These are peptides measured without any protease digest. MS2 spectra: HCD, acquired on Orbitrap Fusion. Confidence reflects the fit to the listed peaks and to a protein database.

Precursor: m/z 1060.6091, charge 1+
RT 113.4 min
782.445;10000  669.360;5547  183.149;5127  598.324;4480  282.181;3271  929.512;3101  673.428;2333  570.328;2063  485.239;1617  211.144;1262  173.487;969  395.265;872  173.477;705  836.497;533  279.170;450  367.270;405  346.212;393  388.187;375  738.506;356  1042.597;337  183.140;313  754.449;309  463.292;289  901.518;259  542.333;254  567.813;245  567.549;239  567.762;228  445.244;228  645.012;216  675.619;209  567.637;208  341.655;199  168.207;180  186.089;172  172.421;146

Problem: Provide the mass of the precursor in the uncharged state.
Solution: Neutral mass = 1 × (m/z − 1.00728) = 1059.602 Da.

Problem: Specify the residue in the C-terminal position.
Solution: Leucine or isoleucine, written L/I.

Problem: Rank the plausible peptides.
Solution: (pyro)-QLYPIAIFI
ID confidence: secure

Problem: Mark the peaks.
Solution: 279.17 (y2); 463.29 (y4); 673.43 (y6); 836.50 (y7); 388.19 (b3); 485.24 (b4); 598.32 (b5); 669.36 (b6); 782.45 (b7); 929.51 (b8); 570.33 (a5); 754.45 (a7); 901.52 (a8); 1042.60 (parent-H2O); 183.15 (internal PI-CO); 211.14 (internal PI); 282.18 (internal PIA); 395.27 (internal PIAI); 445.24 (internal YPIA); 542.33 (internal PIAIF)

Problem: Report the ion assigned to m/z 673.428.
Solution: m/z 673.428 is assigned as y6, that is, the last 6 residues (PIAIFI), charge 1+.

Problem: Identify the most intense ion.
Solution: m/z 782.445, ion b7, the first 7 residues (QLYPIAI), charge 1+.

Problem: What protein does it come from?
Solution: Disks large homolog 2 (DLG2, Q15700), residues 788 to 796; the same sequence is also encoded elsewhere (other genes: 1).

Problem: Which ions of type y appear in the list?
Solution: y2, y4, y6 and y7.